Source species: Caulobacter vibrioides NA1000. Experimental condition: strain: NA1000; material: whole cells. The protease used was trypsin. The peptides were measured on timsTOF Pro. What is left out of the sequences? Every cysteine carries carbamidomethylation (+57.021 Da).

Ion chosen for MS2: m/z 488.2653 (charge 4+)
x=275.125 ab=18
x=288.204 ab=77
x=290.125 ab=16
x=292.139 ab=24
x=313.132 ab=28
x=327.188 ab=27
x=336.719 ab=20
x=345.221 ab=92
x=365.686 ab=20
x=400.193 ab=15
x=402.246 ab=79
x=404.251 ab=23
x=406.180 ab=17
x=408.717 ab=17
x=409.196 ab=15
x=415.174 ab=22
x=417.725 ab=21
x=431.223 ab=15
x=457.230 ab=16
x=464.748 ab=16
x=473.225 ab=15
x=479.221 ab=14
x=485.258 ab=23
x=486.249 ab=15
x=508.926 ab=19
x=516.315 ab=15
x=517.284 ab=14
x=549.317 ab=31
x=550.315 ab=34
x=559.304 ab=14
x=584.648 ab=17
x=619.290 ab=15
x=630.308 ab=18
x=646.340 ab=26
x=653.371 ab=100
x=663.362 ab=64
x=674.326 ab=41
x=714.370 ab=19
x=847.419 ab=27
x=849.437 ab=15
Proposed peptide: LSLLGPHAFSHHHIDIR - 0.90
PTMs: none
Calculated monoisotopic mass: 1949.0384 Da
Precursor error: -3.2 ppm
Intensity explained: 23%
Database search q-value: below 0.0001
Species: Caulobacter vibrioides
Order not fixed by the main ion series: L1-P6, H7-H12, I14-D15, I16-R17
Peaks accounted for: y2 = 288.204; y4 = 516.315; y5 = 653.371; y5++ = 327.188; y11+++ = 457.230; GPH internal = 292.139